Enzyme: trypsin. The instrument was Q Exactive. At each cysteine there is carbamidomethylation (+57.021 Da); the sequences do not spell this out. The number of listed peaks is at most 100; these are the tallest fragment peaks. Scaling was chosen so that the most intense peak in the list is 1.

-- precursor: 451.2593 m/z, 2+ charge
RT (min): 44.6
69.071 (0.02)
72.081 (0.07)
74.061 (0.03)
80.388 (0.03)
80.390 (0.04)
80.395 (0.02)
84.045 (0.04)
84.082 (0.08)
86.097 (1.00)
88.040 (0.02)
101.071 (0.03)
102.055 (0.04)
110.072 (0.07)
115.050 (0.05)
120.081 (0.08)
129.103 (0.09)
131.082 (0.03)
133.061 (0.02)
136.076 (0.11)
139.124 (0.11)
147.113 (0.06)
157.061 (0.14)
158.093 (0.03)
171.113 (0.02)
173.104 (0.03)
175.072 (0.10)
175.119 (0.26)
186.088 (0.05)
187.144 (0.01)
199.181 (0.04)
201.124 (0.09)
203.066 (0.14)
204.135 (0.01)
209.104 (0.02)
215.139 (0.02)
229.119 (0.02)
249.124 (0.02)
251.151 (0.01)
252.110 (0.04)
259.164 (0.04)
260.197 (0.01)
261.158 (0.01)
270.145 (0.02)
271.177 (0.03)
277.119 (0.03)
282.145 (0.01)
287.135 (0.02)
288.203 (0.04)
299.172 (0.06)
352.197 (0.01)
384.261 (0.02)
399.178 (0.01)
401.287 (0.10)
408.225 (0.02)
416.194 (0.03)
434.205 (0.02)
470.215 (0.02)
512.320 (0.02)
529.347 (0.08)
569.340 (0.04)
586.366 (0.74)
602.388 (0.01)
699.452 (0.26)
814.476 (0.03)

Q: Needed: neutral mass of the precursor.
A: The calculation (m/z − 1.00728) × 2 returns 900.504 Da.

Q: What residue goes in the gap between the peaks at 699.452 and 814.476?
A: The gap equals 115.024 and corresponds to aspartate (D), which has a residue mass of 115.027.

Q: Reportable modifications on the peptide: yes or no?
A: The answer is no.

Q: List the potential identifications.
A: {"SDLGQILR": "firm, 99%"}

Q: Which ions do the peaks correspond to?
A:
ion	m/z
Imm-Q-NH3	84.045
Imm-L/I	86.097
Imm-D	88.040
Imm-Q	101.071
y1-NH3+	158.093
internal LG	171.113
a2+	175.072
y1+	175.119
internal GQ	186.088
internal DL-CO	201.124
b2+	203.066
internal DL	229.119
y2-NH3+	271.177
y2+	288.203
internal LGQ	299.172
y3-NH3+	384.261
y3+	401.287
y4-NH3+	512.320
y4+	529.347
y5-NH3+	569.340
y5+	586.366
y6+	699.452
y7+	814.476

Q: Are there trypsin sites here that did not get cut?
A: None were missed.

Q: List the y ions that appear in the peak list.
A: y1, y2, y3, y4, y5, y6 and y7.